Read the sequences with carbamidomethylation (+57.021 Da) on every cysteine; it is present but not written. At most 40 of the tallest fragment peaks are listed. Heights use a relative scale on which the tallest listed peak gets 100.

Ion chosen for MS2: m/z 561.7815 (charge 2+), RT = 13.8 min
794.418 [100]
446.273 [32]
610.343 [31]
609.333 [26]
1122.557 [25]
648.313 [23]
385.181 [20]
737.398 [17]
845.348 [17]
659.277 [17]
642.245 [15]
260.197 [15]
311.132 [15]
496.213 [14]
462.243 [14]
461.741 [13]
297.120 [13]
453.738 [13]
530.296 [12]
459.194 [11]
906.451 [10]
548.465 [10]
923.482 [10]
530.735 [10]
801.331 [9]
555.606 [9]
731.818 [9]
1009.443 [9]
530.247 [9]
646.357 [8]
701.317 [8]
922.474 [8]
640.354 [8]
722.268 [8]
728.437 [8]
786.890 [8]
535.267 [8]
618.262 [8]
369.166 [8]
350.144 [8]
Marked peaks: 260.20 -> y2, 446.27 -> y3, 609.33 -> y4, 737.40 -> y5, 794.42 -> y6, 922.47 -> y7, 461.74 -> y7(2+), 311.13 -> b3-H2O, 496.21 -> b5-H2O, 659.28 -> b6-H2O, 845.35 -> b7-H2O, 1122.56 -> parent, 385.18 -> int. AQGQ, 462.24 -> y7(2+)+i
Potential peptides:
* EAQGQYWLK, firm
Modified residues: none
Explained intensity: 54%
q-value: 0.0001
Protein match: Intermembrane lipid transfer protein VPS13 (VPS13, Q07878)
Residues whose order the peaks leave open: E1-A2, L8-K9

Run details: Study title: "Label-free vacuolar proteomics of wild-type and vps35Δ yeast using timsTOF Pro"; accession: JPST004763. The sample is from Saccharomyces cerevisiae. Conditions of this sample: strain: BY4741; material: isolated vacuoles; genotype: vps35 deletion; time: stationary phase. Proteolytic enzyme: trypsin. Acquired on timsTOF Pro.